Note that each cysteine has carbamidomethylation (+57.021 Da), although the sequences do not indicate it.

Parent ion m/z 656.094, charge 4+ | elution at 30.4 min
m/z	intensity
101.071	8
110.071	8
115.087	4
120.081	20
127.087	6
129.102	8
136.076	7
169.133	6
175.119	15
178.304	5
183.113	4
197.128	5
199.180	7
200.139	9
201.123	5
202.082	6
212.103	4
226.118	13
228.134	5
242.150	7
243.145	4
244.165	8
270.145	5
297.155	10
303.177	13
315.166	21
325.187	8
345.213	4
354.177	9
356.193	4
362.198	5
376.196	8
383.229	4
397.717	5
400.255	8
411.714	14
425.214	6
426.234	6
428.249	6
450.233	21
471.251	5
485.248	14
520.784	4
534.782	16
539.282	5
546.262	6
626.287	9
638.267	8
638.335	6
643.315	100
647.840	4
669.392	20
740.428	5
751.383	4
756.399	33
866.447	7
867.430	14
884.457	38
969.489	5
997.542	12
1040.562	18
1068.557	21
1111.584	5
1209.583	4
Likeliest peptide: VSSRPSHAFVPQQAFNQAPVQTPK [0.90]
Mods: none; Chemical formula: C117H181N35O34; Bond coverage: 8 of 23; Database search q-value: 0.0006; Protein match: Calcified cuticle protein CP19.0 (O3P69_013841, A0AAW0SQU2); Residues: 131-154; Residues whose order the peaks leave open: V1-H7, P11-Q17, P19-Q21, P23-K24
Annotation: y2 +PK 244.165; y3 +T 345.213; y6 +PVQ 669.392; y7 +A 740.428; b7 751.383; b7++ 376.196; b8++ +A 411.714; b9 +F 969.489; b9++ 485.248; b10 +V 1068.557; b10++ 534.782; y1-H2O 129.102; y4-H2O++ 228.134; y8-NH3++ 426.234; y10-H2O 1111.584; b12-H2O++ 638.335; a10 1040.562; internal QAP 297.155; internal VPQ 325.187; internal PQQ 354.177; internal PQQA 425.214; imm Q 101.071; imm H 110.071; imm F 120.081
Further peaks fit a co-eluting peptide: LSNIQLPGGEQR, charge 2, m/z 656.36; its peaks: y1 175.119; b2 201.123; y2 303.177; b3 315.166; b4 428.249; y5 546.262; y6 643.315; y7 756.399; y8 884.457; y9 997.542

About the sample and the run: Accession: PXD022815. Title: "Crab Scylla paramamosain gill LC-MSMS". The material is from Scylla paramamosain. Proteins were digested with trypsin. Which instrument and fragmentation? Orbitrap Fusion Lumos and HCD.